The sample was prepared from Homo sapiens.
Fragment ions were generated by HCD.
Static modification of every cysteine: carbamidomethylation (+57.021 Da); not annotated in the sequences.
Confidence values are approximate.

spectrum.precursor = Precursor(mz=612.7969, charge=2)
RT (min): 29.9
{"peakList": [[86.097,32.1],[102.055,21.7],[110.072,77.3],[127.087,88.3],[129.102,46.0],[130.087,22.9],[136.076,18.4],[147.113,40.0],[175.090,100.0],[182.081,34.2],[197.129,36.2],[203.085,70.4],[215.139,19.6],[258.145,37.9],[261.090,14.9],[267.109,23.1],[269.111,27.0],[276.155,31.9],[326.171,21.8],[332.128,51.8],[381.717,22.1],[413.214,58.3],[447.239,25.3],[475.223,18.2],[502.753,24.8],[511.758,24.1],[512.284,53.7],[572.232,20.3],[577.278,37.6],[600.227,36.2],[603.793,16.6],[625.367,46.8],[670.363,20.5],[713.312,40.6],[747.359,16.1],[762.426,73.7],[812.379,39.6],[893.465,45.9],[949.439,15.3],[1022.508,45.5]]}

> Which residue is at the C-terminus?
Lysine, written K.

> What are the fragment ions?
86.097: immonium L/I
102.055: immonium E
110.072: immonium H
129.102: y1-H2O
130.087: y1-NH3
147.113: y1
175.090: a2
203.085: b2
258.145: y2-H2O
261.090: internal-ME
267.109: internal-HE
276.155: y2
332.128: b3
381.717: y6++
413.214: y3
447.239: y7++
475.223: b8++
502.753: y8-H2O++
511.758: y8++
512.284: y4
572.232: a5
577.278: y9++
600.227: b5
603.793: precursor-H2O++
625.367: y5
713.312: b6
762.426: y6
812.379: b7
893.465: y7
949.439: b8
1022.508: y8

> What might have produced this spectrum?
AMEMHIVHEK
Estimated probability: 99%
Runners-up: none in contention